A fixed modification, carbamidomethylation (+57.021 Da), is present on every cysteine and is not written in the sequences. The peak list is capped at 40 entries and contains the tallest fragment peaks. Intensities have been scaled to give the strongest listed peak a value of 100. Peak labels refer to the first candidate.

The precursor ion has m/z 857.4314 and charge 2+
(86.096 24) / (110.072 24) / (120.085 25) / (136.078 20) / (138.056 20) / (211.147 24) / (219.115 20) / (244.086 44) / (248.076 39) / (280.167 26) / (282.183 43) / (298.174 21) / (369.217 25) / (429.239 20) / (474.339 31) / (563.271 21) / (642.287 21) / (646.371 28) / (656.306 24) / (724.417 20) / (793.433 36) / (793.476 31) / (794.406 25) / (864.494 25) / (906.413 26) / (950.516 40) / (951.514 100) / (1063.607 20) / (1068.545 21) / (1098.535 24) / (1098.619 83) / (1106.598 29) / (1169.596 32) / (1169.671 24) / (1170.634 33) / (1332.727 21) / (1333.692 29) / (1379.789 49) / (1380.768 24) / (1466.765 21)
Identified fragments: y6+ 646.371 | y7+ +F 793.433 | y8+ +A 864.494 | y9+ +S 951.514 | y11+ +AF 1169.596 | y14+ +SPL 1466.765 | Imm-L/I 86.096
Likeliest peptide: SCSPLAFSAFGDLTIK
ID confidence: probable, 90%
Precursor mass error: +2.3 ppm
Cleavages seen: 6 of 15
Protein match: Multivesicular body subunit 12A (MVB12A, Q96EY5)
Order not shown by the fragments: S1-C2, S3-L5, A6-F7, G11-K16

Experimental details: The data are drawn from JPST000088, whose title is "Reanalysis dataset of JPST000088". organism=Homo sapiens. Cleavage enzyme: trypsin. MS instrument: TripleTOF 5600.